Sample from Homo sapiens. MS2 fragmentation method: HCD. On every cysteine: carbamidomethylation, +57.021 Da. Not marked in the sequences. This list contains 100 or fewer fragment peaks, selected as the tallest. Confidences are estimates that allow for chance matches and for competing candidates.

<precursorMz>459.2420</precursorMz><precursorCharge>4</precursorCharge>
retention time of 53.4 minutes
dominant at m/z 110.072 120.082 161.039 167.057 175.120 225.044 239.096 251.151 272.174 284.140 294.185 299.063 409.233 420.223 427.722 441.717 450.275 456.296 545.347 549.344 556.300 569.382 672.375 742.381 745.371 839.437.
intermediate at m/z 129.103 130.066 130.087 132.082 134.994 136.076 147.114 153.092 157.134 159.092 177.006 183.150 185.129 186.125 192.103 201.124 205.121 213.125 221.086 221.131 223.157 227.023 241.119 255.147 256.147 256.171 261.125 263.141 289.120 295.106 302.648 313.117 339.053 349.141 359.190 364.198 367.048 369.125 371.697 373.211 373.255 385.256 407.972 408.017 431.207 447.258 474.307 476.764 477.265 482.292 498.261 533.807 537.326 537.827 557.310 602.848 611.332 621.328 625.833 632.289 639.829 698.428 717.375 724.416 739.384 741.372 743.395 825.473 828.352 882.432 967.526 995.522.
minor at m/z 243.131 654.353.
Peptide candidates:
1. EGVKM[Oxidation]ALHLPWFHPR | 0.90
Modified residues: oxidation on M5
Formula: C86H128N24O19S
Precursor error: -6.5 ppm
Protein: CUB domain-containing protein 1 (CDCP1, Q9H5V8)
Location: 190-204
Order taken from the database: E1-H8
Peak annotations:
110.07  immonium H
120.08  immonium F
159.09  immonium W
175.12  y(1)+
205.12  y(3)++
255.15  y(2)-NH3+
272.17  y(2)+
364.20  b(7)-H2O++
371.70  y(5)++
409.23  y(3)+
420.22  y(6)++
431.21  internal PWF
476.76  y(7)++
477.27  y(7)++ isotope
556.30  y(4)+
742.38  y(5)+
839.44  y(6)+